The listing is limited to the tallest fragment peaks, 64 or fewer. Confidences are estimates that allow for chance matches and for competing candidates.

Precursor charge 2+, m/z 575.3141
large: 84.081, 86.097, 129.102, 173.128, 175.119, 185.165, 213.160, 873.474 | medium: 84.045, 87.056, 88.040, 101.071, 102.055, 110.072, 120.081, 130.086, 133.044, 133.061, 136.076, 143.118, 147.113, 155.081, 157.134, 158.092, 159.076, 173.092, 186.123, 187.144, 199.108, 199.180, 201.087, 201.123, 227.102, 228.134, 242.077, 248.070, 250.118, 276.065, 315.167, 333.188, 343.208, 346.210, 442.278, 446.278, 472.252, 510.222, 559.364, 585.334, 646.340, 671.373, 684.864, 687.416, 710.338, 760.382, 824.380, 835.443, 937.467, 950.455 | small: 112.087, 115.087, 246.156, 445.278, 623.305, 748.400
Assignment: VIINSISM(ox)EK, probability 0.50 or VLINSISM(ox)EK, probability 0.50
These differ only by I and L, which have the same mass.
Measured neutral mass: 1148.614 Da
Identified fragments for the leading candidate: 84.045 [immonium E-H2O]; 84.081 [immonium K-NH3]; 86.097 [immonium L/I]; 87.056 [immonium N]; 102.055 [immonium E]; 129.102 [y1-H2O]; 130.086 [y1-NH3]; 147.113 [y1]; 185.165 [a2]; 213.160 [b2]; 315.167 [int(INS)]; 510.222 [y4]; 623.305 [y5]; 646.340 [y6-CH4SO]; 710.338 [y6]; 760.382 [y7-CH4SO]; 824.380 [y7]; 937.467 [y8]

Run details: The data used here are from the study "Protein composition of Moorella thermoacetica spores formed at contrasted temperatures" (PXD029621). The analysed material came from Moorella thermoacetica ATCC 39073. The digesting enzyme was trypsin. The peptide ions were fragmented by HCD; the mass spectrometer was Exactive Plus.